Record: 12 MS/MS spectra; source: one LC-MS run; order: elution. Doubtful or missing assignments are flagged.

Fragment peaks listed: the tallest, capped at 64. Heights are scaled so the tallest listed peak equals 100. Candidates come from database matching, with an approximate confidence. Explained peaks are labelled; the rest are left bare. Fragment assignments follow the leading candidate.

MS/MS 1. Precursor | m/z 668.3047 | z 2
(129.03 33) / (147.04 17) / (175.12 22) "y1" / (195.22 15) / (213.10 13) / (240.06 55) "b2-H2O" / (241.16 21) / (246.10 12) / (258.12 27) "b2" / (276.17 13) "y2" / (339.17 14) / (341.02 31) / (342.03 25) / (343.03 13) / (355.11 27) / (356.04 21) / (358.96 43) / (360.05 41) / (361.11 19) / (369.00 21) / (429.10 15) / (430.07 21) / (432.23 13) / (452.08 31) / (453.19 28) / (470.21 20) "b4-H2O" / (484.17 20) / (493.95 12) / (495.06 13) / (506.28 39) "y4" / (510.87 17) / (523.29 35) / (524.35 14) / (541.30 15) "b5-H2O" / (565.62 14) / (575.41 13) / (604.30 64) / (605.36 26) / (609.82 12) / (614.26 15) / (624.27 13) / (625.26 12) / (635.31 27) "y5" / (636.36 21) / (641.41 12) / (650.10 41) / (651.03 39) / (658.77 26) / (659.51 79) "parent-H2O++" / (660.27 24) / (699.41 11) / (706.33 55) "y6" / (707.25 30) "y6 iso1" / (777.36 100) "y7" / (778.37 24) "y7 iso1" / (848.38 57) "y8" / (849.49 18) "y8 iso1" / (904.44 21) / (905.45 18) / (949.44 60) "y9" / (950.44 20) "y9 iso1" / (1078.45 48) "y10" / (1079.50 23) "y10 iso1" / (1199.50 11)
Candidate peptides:
1) Q(deam)QETAAAETETR	medium, 65%
2) QQ(deam)ETAAAETETR	very low, 35%
Protein: Neurosecretory protein VGF (VGF, O15240)

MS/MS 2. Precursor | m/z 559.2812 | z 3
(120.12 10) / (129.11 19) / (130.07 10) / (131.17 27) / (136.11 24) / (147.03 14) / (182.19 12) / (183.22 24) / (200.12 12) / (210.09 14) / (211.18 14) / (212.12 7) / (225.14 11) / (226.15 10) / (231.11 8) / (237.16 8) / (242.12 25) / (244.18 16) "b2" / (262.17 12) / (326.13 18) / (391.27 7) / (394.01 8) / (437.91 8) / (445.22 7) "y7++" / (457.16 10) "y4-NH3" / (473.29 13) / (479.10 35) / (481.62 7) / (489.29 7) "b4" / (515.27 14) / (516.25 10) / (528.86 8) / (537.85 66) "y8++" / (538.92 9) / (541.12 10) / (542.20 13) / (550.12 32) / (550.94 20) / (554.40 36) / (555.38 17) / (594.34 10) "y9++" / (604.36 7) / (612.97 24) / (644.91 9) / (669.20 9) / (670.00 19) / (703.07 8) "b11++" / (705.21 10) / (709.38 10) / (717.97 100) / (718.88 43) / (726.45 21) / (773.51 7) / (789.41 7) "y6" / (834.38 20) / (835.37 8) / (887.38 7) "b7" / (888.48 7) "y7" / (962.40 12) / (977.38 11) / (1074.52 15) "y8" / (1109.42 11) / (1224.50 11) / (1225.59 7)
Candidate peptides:
1) KDNMLWVEWTTPR	fairly high, 95%
Monoisotopic mass: 1674.8188 Da | Explained intensity: 16% | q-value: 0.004 | Protein: Interleukin-6 receptor subunit beta (IL6ST, P40189)

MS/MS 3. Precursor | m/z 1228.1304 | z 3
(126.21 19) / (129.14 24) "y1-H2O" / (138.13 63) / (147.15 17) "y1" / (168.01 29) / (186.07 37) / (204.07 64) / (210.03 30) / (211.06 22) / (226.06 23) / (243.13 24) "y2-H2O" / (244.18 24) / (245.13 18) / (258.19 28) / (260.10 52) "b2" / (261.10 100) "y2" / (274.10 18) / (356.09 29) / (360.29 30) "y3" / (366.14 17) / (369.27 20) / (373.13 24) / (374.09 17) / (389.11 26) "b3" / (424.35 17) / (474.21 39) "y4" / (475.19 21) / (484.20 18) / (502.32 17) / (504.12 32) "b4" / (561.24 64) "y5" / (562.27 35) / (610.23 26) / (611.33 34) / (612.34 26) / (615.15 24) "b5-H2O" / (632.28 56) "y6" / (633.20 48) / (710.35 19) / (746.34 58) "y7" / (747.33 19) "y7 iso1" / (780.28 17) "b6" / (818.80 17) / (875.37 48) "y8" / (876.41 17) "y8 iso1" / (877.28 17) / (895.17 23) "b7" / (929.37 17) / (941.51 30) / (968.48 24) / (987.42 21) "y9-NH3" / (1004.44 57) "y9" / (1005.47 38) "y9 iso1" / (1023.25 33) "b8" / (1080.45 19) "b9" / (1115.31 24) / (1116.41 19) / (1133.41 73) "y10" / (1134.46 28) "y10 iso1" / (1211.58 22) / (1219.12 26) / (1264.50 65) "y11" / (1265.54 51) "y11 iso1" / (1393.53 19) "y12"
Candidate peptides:
1) MQEDEFDQGNQEQEDNS(ph)NAEMEEENASNVNK	fairly high, 85%
2) none of these	very low, 15%
Monoisotopic mass: 3681.3629 Da | Explained intensity: 53% | Protein: SPARC-like protein 1 (SPARCL1, Q14515)

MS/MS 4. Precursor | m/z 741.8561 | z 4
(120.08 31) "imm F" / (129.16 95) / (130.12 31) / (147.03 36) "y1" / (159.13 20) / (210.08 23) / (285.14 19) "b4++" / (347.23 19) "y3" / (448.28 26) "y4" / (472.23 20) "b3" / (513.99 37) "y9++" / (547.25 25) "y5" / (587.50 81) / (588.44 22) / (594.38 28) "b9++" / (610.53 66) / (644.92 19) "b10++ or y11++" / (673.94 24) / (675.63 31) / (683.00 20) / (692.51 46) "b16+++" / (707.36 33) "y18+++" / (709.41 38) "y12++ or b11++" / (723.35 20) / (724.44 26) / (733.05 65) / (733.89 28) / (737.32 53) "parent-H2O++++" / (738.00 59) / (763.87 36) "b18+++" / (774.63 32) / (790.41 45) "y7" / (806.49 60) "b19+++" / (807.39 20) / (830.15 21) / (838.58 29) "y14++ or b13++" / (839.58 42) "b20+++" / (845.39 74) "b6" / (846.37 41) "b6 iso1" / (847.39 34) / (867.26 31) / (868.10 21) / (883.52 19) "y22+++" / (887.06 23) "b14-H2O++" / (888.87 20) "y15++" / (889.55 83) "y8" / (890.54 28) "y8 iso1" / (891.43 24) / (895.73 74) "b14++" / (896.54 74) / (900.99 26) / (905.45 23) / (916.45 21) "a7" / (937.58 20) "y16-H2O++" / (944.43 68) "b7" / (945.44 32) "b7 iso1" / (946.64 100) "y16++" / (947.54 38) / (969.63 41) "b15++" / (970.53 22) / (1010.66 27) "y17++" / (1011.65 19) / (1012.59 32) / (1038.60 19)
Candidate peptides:
1) WERPFEVKDTEEEDFHVDQVTTVK picked at isotope +1	fairly high, 90%
Monoisotopic mass: 2962.3985 Da | Explained intensity: 56% | Protein: Alpha-1-antitrypsin (SERPINA1, P01009)

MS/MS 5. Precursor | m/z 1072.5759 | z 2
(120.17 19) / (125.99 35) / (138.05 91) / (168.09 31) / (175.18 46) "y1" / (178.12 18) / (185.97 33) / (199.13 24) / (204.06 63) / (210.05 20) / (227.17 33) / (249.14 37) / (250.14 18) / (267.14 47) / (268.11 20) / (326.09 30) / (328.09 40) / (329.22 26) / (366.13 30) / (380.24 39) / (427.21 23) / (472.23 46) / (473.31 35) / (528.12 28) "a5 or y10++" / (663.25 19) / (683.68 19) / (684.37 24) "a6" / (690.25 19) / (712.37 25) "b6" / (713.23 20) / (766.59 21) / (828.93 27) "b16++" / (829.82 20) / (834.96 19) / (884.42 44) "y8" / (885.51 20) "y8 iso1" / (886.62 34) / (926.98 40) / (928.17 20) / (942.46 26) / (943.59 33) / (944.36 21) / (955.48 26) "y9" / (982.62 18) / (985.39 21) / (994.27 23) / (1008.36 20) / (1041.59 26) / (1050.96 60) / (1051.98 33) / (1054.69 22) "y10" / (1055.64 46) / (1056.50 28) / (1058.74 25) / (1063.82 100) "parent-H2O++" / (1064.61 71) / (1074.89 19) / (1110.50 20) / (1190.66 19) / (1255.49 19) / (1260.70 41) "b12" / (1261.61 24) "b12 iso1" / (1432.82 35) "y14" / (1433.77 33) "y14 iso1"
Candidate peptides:
1) FCGTFRPAPLVAPGNQVTLR	fairly high, 85%
2) none of these	very low, 15%
Monoisotopic mass: 2143.1361 Da | Explained intensity: 25% | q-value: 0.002 | Protein: Procollagen C-endopeptidase enhancer 1 (PCOLCE, Q15113)

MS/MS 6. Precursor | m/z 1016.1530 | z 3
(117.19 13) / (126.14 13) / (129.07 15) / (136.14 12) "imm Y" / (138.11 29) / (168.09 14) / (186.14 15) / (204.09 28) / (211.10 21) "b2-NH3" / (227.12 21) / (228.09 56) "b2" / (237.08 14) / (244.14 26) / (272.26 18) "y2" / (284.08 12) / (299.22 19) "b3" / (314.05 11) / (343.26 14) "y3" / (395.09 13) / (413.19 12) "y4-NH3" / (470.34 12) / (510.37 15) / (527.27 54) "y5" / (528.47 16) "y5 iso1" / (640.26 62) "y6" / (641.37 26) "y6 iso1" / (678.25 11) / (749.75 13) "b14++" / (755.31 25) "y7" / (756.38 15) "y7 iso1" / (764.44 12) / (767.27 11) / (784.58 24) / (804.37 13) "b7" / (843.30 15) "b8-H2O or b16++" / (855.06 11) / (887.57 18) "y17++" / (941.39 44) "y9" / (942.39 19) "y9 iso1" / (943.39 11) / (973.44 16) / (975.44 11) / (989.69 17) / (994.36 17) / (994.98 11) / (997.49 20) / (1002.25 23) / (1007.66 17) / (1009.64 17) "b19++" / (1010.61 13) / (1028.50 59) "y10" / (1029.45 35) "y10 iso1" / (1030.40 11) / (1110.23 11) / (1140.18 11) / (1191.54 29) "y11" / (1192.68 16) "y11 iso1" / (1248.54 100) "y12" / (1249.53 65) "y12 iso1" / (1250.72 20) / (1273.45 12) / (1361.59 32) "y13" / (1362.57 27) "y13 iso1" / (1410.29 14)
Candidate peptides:
1) VQAENDFGKGPEPESVIGYSGEDLPSAPR picked at isotope +1	low, 60%
2) VQAEN(deam)DFGKGPEPESVIGYSGEDLPSAPR	very low, 20%
3) none of these	very low, 20%
Protein: Isoform 4 of Neurofascin (NFASC, O94856-4)

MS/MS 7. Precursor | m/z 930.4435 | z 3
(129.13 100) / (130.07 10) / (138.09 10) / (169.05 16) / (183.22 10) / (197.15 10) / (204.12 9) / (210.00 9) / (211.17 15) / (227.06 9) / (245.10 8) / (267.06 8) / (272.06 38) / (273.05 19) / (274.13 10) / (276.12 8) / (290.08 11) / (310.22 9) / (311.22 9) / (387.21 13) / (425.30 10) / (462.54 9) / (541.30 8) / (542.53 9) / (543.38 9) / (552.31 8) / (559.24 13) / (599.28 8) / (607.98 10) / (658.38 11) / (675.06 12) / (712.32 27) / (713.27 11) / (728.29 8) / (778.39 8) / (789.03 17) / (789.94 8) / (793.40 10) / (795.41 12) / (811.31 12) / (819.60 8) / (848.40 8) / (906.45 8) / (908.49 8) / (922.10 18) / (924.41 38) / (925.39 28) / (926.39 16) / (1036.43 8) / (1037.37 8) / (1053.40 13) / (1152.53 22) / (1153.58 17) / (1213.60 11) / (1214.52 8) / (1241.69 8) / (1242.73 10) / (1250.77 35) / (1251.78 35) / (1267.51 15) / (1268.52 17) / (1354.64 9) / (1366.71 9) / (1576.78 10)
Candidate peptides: none found

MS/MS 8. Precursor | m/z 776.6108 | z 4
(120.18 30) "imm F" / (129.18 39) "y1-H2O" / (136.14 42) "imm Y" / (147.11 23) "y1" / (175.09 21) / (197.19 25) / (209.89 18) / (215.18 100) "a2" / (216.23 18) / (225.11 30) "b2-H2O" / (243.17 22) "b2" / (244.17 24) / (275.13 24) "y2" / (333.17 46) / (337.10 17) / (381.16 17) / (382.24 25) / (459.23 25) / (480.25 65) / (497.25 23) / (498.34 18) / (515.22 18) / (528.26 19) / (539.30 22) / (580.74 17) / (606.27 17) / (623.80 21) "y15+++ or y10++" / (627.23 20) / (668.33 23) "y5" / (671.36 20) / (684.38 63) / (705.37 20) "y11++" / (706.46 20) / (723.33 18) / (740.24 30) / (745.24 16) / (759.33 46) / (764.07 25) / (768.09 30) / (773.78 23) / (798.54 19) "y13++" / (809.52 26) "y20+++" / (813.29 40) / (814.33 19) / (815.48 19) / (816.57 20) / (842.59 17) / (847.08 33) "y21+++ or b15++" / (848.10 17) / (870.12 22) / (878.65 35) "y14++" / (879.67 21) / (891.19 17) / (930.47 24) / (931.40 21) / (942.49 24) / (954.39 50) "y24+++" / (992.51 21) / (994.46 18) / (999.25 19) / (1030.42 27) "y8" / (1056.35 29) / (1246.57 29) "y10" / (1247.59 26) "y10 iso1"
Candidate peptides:
1) ELSSFIDKGQELC(cam)ADYSENTFTEYKK picked at isotope +1	medium, 75%
2) ELSSFIDKGQ(deam)ELC(cam)ADYSENTFTEYKK	very low, 10%
3) none of these	very low, 15%
Protein: Vitamin D-binding protein (GC, P02774)

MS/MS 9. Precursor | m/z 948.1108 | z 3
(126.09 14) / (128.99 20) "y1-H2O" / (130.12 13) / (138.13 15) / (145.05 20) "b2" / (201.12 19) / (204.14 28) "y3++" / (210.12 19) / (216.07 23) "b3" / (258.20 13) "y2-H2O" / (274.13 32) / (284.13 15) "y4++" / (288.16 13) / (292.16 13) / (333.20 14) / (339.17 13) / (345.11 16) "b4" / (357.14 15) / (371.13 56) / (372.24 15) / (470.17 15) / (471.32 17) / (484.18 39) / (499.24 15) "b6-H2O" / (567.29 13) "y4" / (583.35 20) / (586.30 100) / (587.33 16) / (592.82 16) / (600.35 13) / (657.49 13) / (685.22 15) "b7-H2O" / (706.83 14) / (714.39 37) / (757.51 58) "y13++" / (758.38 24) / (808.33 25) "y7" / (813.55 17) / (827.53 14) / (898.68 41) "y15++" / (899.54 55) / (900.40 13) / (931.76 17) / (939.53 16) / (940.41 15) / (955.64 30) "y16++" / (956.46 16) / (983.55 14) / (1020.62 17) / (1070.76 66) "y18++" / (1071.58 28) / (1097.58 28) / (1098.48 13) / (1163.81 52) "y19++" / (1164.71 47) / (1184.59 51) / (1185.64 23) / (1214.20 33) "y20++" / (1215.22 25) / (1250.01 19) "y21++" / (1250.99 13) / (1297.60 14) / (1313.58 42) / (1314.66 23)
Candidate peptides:
1) SGAQ(deam)ATWTELPWPHEKVDGALC(cam)MEK	fairly high, 95%
Monoisotopic mass: 2841.3102 Da | Explained intensity: 32% | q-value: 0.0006 | Protein: Hemopexin (HPX, P02790)

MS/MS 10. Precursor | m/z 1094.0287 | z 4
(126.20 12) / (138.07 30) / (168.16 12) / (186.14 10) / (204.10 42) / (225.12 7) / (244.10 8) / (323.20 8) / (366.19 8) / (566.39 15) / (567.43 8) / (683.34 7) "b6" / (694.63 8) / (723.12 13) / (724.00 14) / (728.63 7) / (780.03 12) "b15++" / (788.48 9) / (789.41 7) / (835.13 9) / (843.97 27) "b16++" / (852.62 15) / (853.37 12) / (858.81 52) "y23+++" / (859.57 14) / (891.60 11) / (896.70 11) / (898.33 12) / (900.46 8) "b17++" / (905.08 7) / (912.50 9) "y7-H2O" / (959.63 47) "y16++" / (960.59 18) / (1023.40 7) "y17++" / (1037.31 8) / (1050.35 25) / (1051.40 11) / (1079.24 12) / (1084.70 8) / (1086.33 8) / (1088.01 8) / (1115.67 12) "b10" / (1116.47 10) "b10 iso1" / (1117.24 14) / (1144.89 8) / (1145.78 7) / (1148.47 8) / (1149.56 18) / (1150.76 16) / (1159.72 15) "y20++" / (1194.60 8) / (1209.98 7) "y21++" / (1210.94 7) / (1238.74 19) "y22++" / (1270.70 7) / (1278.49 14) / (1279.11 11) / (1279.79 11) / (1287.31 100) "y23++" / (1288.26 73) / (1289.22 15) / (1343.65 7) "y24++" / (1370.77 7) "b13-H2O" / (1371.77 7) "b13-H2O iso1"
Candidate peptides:
1) TPFVTHPGYDTGN(deam)GIQLPGTSGQQPSVGQQMIFEEHGFRR picked at isotope +1	fairly high, 85%
2) none of these	very low, 15%
Monoisotopic mass: 4371.0767 Da | Explained intensity: 36% | Protein: Fibronectin (FN1, P02751)

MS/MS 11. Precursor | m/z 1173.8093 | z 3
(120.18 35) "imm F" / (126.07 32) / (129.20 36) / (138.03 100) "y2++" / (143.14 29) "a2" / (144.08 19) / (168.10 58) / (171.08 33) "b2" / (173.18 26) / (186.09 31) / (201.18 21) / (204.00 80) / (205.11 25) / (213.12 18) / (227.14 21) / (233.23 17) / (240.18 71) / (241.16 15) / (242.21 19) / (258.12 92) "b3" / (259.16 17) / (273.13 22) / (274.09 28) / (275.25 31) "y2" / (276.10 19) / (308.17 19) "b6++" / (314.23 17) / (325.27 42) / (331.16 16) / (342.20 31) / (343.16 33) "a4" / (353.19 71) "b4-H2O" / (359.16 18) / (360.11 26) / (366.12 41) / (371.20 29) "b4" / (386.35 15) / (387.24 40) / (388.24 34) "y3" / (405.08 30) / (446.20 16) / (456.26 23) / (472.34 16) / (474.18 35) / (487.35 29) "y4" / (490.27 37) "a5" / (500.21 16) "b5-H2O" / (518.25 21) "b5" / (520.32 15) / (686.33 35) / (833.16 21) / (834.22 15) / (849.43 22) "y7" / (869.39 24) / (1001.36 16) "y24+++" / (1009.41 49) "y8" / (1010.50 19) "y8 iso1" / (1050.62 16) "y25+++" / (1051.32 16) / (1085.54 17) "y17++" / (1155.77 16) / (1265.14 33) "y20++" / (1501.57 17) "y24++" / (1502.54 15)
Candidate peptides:
1) GLSLFPESC(cam)PDFC(cam)C(cam)GTC(cam)DDQ(deam)YC(cam)C(cam)SDVLKK	low, 40%
2) GLSLFPESC(cam)PDFC(cam)C(cam)GTC(cam)DDQYC(cam)C(cam)SDVLKK picked at isotope +1	low, 40%
3) none of these	very low, 20%
Protein: Protein shisa-5 (SHISA5, Q8N114)

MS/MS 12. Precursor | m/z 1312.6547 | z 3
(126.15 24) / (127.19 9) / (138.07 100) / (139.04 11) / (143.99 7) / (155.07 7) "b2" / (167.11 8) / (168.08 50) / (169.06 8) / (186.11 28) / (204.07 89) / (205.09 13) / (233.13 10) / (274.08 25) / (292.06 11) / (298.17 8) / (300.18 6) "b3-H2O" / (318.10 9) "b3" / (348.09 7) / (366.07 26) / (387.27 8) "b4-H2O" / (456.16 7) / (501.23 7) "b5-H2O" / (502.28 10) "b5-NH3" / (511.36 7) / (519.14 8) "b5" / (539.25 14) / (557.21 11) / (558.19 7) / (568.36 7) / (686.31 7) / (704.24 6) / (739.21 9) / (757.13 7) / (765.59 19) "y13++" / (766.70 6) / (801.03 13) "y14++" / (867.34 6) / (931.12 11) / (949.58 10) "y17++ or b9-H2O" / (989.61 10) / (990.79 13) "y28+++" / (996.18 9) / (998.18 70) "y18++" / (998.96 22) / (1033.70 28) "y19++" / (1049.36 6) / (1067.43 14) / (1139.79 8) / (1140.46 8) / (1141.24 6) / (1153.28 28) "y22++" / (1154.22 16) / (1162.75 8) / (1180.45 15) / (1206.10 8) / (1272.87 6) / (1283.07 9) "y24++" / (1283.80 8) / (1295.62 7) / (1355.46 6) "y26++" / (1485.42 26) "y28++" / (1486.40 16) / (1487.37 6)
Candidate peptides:
1) GPYSNPYSTPYSGPYPAAAPPLSAPNYPTISRPLICR	fairly high, 90%
Monoisotopic mass: 3934.9352 Da | Explained intensity: 28% | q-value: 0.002 | Protein: Fibulin-5 (FBLN5, Q9UBX5)

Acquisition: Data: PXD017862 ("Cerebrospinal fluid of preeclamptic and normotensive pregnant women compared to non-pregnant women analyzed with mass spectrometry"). The material is from Homo sapiens. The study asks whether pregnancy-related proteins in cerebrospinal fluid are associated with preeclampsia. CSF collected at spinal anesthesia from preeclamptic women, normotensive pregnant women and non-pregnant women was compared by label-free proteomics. CSF (1 mL) taken before anesthetic administration, centrifuged within one hour, stored at -80 °C; label-free LC-MS/MS on an Orbitrap Fusion Lumos. Enzymatic digestion was performed using trypsin. The measurements used Orbitrap Fusion Lumos as the mass spectrometer and HCD for fragmentation. Fragments were measured at unit resolution, so match them within 0.5 m/z.